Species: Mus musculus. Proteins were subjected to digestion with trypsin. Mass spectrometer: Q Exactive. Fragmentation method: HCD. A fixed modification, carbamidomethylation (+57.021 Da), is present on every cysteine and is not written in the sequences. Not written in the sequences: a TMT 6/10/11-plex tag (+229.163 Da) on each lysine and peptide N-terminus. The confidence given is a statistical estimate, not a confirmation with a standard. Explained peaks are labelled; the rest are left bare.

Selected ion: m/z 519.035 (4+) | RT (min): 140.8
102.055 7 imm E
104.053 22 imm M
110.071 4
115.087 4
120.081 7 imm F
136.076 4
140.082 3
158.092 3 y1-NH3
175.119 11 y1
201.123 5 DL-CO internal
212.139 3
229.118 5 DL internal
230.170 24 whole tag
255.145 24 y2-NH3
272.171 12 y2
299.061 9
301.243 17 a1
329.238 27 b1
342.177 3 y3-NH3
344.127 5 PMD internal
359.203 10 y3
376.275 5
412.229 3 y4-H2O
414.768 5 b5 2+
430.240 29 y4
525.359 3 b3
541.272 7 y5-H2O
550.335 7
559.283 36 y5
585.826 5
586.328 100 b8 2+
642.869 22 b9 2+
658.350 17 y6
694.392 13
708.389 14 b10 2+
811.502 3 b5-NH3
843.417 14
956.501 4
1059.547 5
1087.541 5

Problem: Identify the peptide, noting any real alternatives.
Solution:
- VPVFRPMDLMVEASPR | 99%

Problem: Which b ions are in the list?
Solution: b1, b3, b5, b8, b9 and b10.

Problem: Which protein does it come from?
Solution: Serine/threonine-protein phosphatase 2A 55 kDa regulatory subunit B alpha isoform (Ppp2r2a, Q6P1F6), residues 154 to 169.

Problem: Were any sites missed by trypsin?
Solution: No missed sites.

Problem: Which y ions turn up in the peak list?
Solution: y1, y2, y3, y4, y5 and y6.